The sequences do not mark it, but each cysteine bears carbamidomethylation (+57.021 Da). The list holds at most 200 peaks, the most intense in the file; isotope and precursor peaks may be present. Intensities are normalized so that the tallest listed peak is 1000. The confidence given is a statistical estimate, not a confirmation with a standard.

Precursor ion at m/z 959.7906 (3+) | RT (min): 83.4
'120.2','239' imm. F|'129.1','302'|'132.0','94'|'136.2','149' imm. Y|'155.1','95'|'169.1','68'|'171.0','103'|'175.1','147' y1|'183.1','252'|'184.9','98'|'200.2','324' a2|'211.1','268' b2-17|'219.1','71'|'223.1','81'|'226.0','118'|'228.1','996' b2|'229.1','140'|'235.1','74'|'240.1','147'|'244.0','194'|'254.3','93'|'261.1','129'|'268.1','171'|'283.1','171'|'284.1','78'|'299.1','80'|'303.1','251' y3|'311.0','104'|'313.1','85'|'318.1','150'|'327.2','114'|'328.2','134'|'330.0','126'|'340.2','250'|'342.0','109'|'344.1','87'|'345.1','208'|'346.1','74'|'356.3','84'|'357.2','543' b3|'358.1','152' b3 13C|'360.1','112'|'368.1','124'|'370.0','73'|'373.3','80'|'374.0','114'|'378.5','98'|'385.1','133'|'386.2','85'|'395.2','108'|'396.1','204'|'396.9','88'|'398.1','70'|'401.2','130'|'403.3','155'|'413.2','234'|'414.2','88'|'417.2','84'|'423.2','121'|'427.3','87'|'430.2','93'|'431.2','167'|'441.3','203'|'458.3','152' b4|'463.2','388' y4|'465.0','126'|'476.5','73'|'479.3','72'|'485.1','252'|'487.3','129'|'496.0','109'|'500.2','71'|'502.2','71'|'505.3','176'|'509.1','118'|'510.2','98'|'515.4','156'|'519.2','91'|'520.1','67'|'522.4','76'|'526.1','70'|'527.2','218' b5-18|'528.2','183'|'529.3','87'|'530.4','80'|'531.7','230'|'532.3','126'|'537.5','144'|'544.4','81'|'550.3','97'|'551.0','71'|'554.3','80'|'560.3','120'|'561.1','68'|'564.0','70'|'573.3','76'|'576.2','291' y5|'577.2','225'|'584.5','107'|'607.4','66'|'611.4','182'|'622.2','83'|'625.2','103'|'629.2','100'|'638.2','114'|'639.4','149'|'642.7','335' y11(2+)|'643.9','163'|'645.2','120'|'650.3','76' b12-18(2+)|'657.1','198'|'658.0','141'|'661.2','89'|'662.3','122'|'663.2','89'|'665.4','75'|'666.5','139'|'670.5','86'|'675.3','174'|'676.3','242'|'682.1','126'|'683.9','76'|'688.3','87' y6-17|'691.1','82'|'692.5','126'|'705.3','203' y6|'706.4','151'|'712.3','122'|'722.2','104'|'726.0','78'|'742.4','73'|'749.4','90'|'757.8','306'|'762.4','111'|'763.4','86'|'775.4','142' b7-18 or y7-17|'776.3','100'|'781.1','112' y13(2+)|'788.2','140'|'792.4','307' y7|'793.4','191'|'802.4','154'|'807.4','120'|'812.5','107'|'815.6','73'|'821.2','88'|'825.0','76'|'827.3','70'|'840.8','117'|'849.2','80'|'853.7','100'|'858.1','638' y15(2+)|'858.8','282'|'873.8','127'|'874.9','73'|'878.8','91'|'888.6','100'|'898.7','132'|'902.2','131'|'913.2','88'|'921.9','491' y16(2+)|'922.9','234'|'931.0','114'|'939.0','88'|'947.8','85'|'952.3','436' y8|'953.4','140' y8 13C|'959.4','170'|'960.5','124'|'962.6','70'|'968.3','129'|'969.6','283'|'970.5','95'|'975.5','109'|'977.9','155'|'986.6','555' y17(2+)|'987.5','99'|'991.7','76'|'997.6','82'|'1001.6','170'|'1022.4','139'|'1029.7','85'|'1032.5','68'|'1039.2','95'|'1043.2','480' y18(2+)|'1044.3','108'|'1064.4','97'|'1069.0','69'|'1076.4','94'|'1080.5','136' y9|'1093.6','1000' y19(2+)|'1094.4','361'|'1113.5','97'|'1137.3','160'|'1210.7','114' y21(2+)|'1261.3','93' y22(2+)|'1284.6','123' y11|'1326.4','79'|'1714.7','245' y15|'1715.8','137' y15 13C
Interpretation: LNETSFTIEKPGLYFGQCSELCGAR
ID confidence: very high
Other contenders: none
Mods: only the fixed ones | Mass error: +0.9 ppm | Precursor neutral mass: 2876.350 Da | Order not shown by the fragments: L1-N2, S5-F6, P11-G12, L13-Y14, F15-G16, G23-A24

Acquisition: The study's record names Rhizobium sp. Leaf68 and Sphingomonas sp. Leaf257. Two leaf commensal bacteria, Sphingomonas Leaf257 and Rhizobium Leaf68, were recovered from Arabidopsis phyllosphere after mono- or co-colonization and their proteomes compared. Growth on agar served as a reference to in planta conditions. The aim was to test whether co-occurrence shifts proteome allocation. For digestion, trypsin was used. The instrument was Orbitrap Fusion, and the fragmentation method was HCD. The fragment scans are low resolution (about ±0.5 m/z).